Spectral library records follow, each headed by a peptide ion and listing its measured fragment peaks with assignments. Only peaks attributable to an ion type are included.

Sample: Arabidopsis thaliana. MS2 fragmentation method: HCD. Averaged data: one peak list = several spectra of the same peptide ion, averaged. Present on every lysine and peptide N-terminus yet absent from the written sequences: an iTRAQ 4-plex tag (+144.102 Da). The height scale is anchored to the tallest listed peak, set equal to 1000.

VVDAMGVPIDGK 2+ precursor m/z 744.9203
145.109;512 cleaved tag
183.149;48 internal PI-CO
211.145;16 internal PI
216.183;150 a1
244.178;278 b1
260.105;16 internal AMG
291.215;162 y1
315.252;17 a2
326.172;40 internal PID
343.247;76 b2
348.237;1000 y2
375.134;34 internal DAMG
458.273;620 b3
463.264;196 y3
501.317;16 a4
529.311;262 b4
576.348;30 y4
632.356;15 a5
655.390;43 y5-H2O
660.350;55 b5
673.401;423 y5
717.372;129 b6
772.465;16 y6
829.485;23 y7
Confidence: 99%

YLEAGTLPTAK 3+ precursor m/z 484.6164
145.108;583 cleaved tag
280.682;199 y4²⁺
291.215;1000 y1
308.171;217 b1
362.254;650 y2
463.300;244 y3
550.301;433 b3
560.354;440 y4
678.362;179 b5
761.392;158 b6-H2O
Confidence: 99%

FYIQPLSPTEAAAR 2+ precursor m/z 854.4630
136.076;79 Y immonium
145.107;640 cleaved tag
158.092;94 y1-NH3
171.114;52 internal PT-CO
175.119;348 y1
181.097;74 internal PT-H2O
183.149;75 internal PL-CO
199.108;73 internal PT
211.144;58 internal PL
229.130;62 y2-NH3
264.183;270 a1
292.178;992 b1
298.177;69 internal PLS
310.139;92 internal PTE-H2O
328.150;84 internal PTE
388.230;332 y4
399.187;115 internal PTEA
427.246;182 a2
455.242;1000 b2
540.330;271 a3
568.325;291 b3
696.387;110 b4
715.372;188 y7
802.402;109 y8
915.493;69 y9
1012.542;562 y10
1123.579;100 y11-NH3
Confidence: 99%